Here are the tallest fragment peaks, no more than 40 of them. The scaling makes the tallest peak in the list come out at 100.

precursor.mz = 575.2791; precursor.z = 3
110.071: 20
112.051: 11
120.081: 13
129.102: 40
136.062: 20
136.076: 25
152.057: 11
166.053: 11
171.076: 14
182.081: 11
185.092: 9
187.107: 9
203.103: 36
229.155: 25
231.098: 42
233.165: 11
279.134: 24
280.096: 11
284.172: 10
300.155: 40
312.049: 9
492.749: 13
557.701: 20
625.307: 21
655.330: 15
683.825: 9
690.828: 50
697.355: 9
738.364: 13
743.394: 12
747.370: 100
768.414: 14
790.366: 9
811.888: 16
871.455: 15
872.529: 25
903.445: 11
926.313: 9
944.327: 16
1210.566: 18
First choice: TEIMNQREQFYHK - 90%
Mods: none | Molecular formula: C75H114N22O23S | Calculated monoisotopic mass: 1722.8148 Da | Error: +0.4 ppm | Bond coverage: 5 of 12 | Taxon: Homo sapiens | Order taken from the database: N5-Y11, H12-K13
Peak identities:
110.071: 20 imm. H
112.051: 11 ?
120.081: 13 imm. F
129.102: 40 y1-H2O+
136.062: 20 ?
136.076: 25 imm. Y
152.057: 11 ?
166.053: 11 ?
171.076: 14 ?
182.081: 11 ?
185.092: 9 ?
187.107: 9 ?
203.103: 36 a2+
229.155: 25 ?
231.098: 42 b2+
233.165: 11 ?
279.134: 24 ?
280.096: 11 ?
284.172: 10 y2+
300.155: 40 ?
312.049: 9 ?
492.749: 13 ?
557.701: 20 ?
625.307: 21 y9++
655.330: 15 ?
683.825: 9 ?
690.828: 50 y10++
697.355: 9 ?
738.364: 13 y11-H2O++
743.394: 12 ?
747.370: 100 y11++
768.414: 14 ?
790.366: 9 ?
811.888: 16 y12++
871.455: 15 ?
872.529: 25 ?
903.445: 11 ?
926.313: 9 ?
944.327: 16 ?
1210.566: 18 ?

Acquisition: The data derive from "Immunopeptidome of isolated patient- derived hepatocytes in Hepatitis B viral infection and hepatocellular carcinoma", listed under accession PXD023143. The sample under study is from Homo sapiens. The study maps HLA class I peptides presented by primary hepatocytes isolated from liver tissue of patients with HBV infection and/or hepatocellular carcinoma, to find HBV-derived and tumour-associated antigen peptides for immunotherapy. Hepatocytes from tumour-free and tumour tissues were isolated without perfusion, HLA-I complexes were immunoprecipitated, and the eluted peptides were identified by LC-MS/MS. Conditions of this sample: extract: HLA-I bound peptides (immunoprecipitation). Proteolytic digestion was not part of the sample preparation. Instrument: Orbitrap Fusion Lumos; fragmentation: HCD.